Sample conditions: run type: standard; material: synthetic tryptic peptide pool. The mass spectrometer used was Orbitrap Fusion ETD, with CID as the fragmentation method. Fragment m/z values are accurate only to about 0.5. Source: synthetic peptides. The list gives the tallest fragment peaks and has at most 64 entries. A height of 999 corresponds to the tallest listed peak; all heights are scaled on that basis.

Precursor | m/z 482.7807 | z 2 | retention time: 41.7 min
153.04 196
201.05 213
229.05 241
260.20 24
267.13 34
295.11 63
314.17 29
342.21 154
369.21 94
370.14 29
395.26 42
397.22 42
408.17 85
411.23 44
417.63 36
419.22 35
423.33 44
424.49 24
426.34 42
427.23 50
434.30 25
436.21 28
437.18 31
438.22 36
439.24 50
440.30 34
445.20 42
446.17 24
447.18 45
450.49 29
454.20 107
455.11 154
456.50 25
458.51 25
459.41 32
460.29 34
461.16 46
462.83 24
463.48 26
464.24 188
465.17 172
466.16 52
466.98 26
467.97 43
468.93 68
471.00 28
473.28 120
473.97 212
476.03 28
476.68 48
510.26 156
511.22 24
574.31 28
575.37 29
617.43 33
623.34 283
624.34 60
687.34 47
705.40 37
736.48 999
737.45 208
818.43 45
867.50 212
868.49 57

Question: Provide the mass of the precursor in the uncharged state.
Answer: 963.547 Da, found by subtracting 1.00728 from the m/z and multiplying the difference by 2.

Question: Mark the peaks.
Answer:
260.20 y2 +LK
423.33 y3 +Y
510.26 y4 +S
623.34 y5 +I
736.48 y6 +L
369.21 y6^2
867.50 y7 +M
229.05 b2 +PM
342.21 b3 +L
455.11 b4 +I
705.40 b6 +SY
818.43 b7 +L
437.18 b4-H2O
687.34 b6-H2O
201.05 a2
314.17 a3
427.23 a4
473.97 parent-H2O^2
511.22 y4+i
624.34 y5+i
737.45 y6+i
868.49 y7+i

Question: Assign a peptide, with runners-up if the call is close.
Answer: PMLISYLK [near certain]

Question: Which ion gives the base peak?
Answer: Ion y6 is the peak at m/z 736.48: the last 6 residues (LISYLK), charge 1+.

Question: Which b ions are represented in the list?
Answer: b2, b3, b4, b6 and b7.